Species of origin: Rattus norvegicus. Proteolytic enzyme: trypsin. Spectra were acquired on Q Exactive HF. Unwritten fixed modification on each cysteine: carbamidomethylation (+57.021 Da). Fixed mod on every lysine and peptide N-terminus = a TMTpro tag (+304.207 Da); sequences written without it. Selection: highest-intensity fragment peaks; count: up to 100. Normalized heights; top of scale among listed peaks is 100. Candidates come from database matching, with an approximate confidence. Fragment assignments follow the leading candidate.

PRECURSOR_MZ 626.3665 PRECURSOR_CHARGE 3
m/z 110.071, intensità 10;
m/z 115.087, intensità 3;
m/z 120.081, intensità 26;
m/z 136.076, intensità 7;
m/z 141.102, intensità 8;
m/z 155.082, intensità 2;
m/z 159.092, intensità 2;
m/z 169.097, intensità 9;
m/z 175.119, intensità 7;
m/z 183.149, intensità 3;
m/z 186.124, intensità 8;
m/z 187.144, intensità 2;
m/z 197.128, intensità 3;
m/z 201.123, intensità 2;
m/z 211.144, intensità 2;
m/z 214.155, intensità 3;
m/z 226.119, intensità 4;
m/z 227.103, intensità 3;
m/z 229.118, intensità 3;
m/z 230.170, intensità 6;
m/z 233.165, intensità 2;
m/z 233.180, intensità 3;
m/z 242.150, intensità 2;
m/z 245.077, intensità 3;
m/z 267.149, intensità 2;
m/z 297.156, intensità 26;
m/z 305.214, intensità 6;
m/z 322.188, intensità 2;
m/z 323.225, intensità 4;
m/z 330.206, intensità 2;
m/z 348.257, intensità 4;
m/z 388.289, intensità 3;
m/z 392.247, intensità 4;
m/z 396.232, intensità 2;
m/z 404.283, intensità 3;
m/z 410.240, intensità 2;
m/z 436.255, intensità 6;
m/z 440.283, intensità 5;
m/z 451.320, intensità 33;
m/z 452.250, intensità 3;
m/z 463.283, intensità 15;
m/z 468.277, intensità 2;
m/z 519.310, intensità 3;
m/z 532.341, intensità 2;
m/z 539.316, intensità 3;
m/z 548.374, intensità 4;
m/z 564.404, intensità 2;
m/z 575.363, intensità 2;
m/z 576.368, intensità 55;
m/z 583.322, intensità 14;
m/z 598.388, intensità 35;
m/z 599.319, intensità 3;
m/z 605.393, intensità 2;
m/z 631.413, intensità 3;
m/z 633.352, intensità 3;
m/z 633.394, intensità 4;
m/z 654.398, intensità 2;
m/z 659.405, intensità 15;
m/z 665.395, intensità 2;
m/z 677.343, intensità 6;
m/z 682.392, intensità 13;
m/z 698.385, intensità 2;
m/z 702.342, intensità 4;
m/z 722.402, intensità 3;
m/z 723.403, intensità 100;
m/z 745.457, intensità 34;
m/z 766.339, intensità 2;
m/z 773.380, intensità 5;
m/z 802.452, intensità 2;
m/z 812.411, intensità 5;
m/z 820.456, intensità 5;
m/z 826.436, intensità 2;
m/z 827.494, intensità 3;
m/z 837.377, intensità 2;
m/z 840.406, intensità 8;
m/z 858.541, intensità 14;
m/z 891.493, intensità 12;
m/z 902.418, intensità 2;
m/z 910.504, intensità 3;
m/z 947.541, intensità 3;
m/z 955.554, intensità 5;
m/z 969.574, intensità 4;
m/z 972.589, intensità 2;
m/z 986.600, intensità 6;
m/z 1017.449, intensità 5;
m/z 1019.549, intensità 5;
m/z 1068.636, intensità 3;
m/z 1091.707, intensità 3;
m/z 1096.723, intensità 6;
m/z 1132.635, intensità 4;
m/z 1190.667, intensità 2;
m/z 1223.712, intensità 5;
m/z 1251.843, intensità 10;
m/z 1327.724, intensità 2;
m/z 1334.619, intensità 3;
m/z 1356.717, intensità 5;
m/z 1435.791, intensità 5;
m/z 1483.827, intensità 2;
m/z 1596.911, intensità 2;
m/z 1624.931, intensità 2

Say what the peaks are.
451.320 → y1 +K
598.388 → y2 +F
745.457 → y3 +F
858.541 → y4 +L
986.600 → y5 +Q
392.247 → b1 +S
463.283 → b2 +A
576.368 → b3 +L
723.403 → b4 +M[Oxidation]
820.456 → b5 +P
891.493 → b6 +A
1019.549 → b7 +Q
1132.635 → b8 +L
969.574 → y5-17
659.405 → b4-64
802.452 → b5-18
827.494 → b6-64
955.554 → b7-64
1068.636 → b8-64
548.374 → a3
141.102 → int(PA-28)
169.097 → int(PA)
214.155 → int(QL-28)
242.150 → int(QL)
297.156 → int(PAQ)
410.240 → int(PAQL)
120.081 → imm F
305.214 → cleaved tag

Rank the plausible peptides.
SALM[Oxidation]PAQLFFK
Match confidence: 0.99